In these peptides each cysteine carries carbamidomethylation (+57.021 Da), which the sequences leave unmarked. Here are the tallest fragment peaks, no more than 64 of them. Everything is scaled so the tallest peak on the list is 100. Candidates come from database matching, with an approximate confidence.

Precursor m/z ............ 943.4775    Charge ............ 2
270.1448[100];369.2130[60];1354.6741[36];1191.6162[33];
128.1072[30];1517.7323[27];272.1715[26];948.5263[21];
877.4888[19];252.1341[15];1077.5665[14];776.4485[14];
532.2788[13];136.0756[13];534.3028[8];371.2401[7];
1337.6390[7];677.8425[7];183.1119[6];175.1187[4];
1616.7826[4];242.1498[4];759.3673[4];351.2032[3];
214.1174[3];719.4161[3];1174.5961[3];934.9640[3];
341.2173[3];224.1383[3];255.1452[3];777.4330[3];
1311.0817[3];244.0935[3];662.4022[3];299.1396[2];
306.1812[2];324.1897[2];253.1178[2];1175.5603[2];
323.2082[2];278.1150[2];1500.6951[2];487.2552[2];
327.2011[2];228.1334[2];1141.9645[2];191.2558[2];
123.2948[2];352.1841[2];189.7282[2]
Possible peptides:
1. [Acetyl]-INVYYNEATGGKYVPR (prob. 0.85)
2. something else (prob. 0.15)
Formula: C86H128N22O26
Monoisotopic mass: 1884.9370 Da
Share of listed intensity explained: 91%
Backbone bonds with an ion: 14 of 15
From protein: Tubulin beta-4B chain (TUBB4B, P68371)
Residues: 47-62
Stretches of unproven order: I1-N2
Peaks accounted for: 270.1448 -> b2, 369.2130 -> b3, 1354.6741 -> y12, 1191.6162 -> y11, 128.1072 -> a1, 1517.7323 -> y13, 272.1715 -> y2, 948.5263 -> y9, 877.4888 -> y8, 252.1341 -> b2-H2O, 1077.5665 -> y10, 776.4485 -> y7, 532.2788 -> b4, 136.0756 -> immonium Y, 534.3028 -> y4, 371.2401 -> y3, 1337.6390 -> y12-NH3, 677.8425 -> y12++, 175.1187 -> y1, 242.1498 -> a2, 759.3673 -> y13++, 351.2032 -> b3-H2O, 214.1174 -> internal NV, 719.4161 -> y6, 934.9640 -> precursor-NH3++, 341.2173 -> a3, 255.1452 -> y2-NH3, 244.0935 -> internal NE, 662.4022 -> y5, 253.1178 -> b2-NH3, 278.1150 -> internal YN, 352.1841 -> b3-NH3

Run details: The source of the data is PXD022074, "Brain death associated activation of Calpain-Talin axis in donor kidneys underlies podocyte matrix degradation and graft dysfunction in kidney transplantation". The sample was sourced from Homo sapiens. Conditions of this sample: run type: fraction series; material: kidney cortex biopsy, pooled; fraction: gel slice 13. Proteolysis was carried out with trypsin. Mass spectrometer: Q Exactive HF.